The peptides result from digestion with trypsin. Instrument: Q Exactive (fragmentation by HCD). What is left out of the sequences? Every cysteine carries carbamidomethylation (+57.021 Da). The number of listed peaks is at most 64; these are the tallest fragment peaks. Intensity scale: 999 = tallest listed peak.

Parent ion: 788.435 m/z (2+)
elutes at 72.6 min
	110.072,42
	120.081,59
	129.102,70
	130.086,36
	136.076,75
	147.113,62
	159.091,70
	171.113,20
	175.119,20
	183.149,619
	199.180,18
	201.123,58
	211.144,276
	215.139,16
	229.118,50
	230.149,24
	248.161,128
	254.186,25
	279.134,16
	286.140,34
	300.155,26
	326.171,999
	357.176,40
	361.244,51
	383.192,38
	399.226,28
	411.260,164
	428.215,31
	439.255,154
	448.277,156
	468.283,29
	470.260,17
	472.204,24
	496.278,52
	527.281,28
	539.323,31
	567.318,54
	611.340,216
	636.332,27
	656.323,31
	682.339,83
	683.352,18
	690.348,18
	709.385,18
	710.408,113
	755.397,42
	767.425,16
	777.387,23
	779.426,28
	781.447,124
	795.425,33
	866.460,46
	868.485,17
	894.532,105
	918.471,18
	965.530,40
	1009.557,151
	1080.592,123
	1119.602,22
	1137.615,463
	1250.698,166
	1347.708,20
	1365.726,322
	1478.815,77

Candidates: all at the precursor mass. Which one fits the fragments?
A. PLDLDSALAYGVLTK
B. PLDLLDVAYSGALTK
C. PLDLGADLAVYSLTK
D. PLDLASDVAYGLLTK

Result: C, PLDLGADLAVYSLTK. Matching b and y ions: 11 for A, 10 for B, 23 for C and 10 for D.

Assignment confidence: 99%
Peak assignments: 326.171 = b3; 183.149 = a2; 1137.615 = y11; 1365.726 = y13; 211.144 = b2; 611.340 = y5; 1250.698 = y12; 411.260 = a4; 448.277 = y4; 439.255 = b4; 1009.557 = y9; 248.161 = y2; 781.447 = y7; 1080.592 = y10; 710.408 = y6; 894.532 = y8; 682.339 = b7; 1478.815 = y14; 136.076 = immonium Y; 129.102 = y1-H2O; 147.113 = y1; 201.123 = internal SL; 567.318 = b6; 496.278 = b5; 361.244 = y3; 229.118 = internal LD; 866.460 = b9; 965.530 = b10; 357.176 = internal DLGA; 130.086 = y1-NH3; 286.140 = internal DLG; 795.425 = b8; 539.323 = a6; 468.283 = a5; 399.226 = internal LDLG; 779.426 = parent-H2O(2+); 300.155 = internal ADL; 230.149 = y2-H2O; 1119.602 = y11-H2O; 1347.708 = y13-H2O; 171.113 = internal LG; 767.425 = a8; 215.139 = internal LT